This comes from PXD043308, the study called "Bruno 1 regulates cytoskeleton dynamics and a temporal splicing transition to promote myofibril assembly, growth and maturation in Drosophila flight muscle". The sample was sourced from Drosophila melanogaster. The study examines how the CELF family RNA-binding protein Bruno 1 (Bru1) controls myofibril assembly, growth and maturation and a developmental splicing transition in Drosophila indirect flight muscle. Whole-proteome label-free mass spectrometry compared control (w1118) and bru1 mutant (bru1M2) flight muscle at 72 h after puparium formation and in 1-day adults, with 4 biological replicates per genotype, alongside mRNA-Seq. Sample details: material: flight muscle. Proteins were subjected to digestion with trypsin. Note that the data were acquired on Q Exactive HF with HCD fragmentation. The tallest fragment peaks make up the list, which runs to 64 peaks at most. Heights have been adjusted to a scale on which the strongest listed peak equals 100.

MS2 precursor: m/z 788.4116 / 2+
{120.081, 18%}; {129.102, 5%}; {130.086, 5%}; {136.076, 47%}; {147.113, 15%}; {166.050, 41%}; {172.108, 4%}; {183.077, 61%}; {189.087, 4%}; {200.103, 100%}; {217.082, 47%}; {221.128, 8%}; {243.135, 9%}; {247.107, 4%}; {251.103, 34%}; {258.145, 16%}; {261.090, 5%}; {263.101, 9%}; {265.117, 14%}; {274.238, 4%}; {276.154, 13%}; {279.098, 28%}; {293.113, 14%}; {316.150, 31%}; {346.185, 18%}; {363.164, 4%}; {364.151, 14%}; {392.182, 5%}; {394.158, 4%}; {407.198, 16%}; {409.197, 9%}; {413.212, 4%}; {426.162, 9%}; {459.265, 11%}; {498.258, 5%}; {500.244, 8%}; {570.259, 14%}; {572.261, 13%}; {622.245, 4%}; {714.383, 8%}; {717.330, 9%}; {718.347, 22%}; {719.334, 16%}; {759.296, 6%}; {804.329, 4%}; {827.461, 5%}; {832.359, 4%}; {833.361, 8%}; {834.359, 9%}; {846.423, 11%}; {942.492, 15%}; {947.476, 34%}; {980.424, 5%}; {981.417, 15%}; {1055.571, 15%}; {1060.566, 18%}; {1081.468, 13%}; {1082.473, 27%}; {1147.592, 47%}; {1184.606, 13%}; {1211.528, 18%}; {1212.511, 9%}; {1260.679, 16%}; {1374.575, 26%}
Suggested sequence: SEVLSLTQQMIGNR
Posterior probability: 0.99
Other candidates: none found
Theoretical neutral mass: 1574.8086 Da | Precursor error: +0.0 ppm | Matched intensity: 23% | Backbone bonds with an ion: 8 of 13 | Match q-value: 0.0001 | From protein: Succinate--CoA ligase [GDP-forming] subunit beta, mitochondrial (ScsbetaG, Q9V470) | Residues: 96-109
Ions assigned: 346.185 -> y3, 459.265 -> y4, 846.423 -> y7, 947.476 -> y8, 1060.566 -> y9, 1147.592 -> y10, 1260.679 -> y11, 217.082 -> b2, 316.150 -> b3, 498.258 -> b5-H2O, 189.087 -> a2
Likely also present: DYLELDLTLSHEK (2+), giving 147.113 -> y1, 276.154 -> y2, 279.098 -> b2, 392.182 -> b3, 413.212 -> y3, 500.244 -> y4, 714.383 -> y6, 827.461 -> y7, 942.492 -> y8, 1055.571 -> y9